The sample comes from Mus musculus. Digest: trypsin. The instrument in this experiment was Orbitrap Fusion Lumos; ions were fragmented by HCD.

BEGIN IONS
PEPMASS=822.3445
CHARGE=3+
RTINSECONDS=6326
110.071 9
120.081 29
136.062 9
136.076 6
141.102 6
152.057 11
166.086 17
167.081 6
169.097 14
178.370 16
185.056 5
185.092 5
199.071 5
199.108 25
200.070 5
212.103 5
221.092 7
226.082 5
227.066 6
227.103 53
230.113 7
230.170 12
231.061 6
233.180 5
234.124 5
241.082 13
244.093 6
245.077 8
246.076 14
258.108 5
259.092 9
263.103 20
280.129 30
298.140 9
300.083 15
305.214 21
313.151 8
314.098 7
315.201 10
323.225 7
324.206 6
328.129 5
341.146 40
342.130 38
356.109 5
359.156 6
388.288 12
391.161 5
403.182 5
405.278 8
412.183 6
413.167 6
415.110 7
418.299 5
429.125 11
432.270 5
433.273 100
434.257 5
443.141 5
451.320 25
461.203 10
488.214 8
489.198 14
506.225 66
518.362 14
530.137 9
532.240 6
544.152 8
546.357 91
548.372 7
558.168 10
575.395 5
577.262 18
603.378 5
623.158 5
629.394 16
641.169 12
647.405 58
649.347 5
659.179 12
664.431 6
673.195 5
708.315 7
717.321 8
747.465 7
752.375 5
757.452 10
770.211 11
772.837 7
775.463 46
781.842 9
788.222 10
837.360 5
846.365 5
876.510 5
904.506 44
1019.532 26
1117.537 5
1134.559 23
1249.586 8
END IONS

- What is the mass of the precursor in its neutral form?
  2464.012 Da, obtained as 3 × (m/z − 1.00728).

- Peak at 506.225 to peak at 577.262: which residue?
  They sit 71.037 apart, and that matches alanine (A) (residue mass 71.037).

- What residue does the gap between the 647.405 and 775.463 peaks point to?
  Between the peaks lies a gap of 128.058, matching glutamine (Q), for which the residue mass is 128.059.

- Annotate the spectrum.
  166.09 (y1 +F) | 280.13 (y2 +N) | 506.23 (y4 +PE) | 577.26 (y5 +A) | 433.27 (b1 +(+304.21)-Q) | 546.36 (b2 +I) | 647.41 (b3 +T) | 775.46 (b4 +Q) | 904.51 (b5 +E) | 1019.53 (b6 +D) | 1134.56 (b7 +D) | 1249.59 (b8 +D) | 263.10 (y2-NH3) | 391.16 (y3-H2O) | 488.21 (y4-H2O) | 489.20 (y4-NH3) | 629.39 (b3-H2O) | 757.45 (b4-H2O) | 1117.54 (b7-NH3) | 405.28 (a1) | 518.36 (a2) | 747.47 (a4) | 876.51 (a5) | 141.10 (internal AP-CO) | 169.10 (internal AP) | 199.11 (internal PE-CO) | 212.10 (internal TQ-H2O) | 226.08 (internal EN-H2O) | 227.07 (internal ED-H2O) | 227.10 (internal PE) | 230.11 (internal TQ) | 231.06 (internal DD) | 241.08 (internal EE-H2O) | 244.09 (internal EN) | 245.08 (internal ED) | 258.11 (internal QE) | 259.09 (internal EE) | 298.14 (internal APE) | 341.15 (internal PEN) | 359.16 (internal TQE) | 412.18 (internal APEN) | 120.08 (Imm-F) | 305.21 (tag ion)

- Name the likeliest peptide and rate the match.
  {"(+304.21)-QITQEDDDS(+79.97)DEEVAPENF": "secure, 99%"}